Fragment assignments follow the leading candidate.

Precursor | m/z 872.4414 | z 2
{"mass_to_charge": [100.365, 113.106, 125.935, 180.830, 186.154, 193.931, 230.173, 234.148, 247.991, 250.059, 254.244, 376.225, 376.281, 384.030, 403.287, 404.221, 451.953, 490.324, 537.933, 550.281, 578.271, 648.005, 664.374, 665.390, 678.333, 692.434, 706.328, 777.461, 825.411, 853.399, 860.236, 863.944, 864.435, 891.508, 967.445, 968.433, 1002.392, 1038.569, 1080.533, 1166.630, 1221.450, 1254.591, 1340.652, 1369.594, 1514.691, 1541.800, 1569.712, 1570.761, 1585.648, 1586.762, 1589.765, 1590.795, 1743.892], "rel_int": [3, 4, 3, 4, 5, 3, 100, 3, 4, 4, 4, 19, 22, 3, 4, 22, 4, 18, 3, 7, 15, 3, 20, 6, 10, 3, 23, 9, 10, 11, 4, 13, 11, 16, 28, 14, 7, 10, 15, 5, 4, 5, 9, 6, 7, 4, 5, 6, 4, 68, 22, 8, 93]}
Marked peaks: {"y_1": 376.281, "y_2": 490.324, "y_3": 664.374, "y_4": 777.461, "y_5": 891.508, "y_6": 1038.569, "y_7": 1166.630, "b_1": 404.221, "b_2": 578.271, "b_3": 706.328, "b_4": 853.399, "b_5": 967.445, "b_6": 1080.533, "b_7": 1254.591, "a_1": 376.225, "a_2": 550.281, "a_3": 678.333, "precursor-17^2+": 863.944, "precursor": 1743.892, "tag ion": 230.173}
Putative peptide: (tmt)-C(pam)C(pam)QFNLC(pam)NK(tmt) (prob. 0.99)
Chemical formula: C68[13C]8H124N18[15N]2O20S3
Mass error: +0.6 ppm
Matched intensity: 65%
Bonds covered: 8 of 8
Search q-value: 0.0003
From protein: CD59A glycoprotein (Cd59a, O55186)
Taxon: Mus musculus
Precursor neutral mass: 1742.868 Da
Stretches of unproven order: none

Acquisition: Material from Mus musculus was analysed. Experimental condition: material: brain myelin; mixed conditions: wild type and FA2H knockout at 6, 13 and 17 months. Cleaved with trypsin. The spectra were recorded on LTQ Orbitrap Velos. Fragment m/z values are singly charged equivalents where a charge could be assigned, and as recorded otherwise.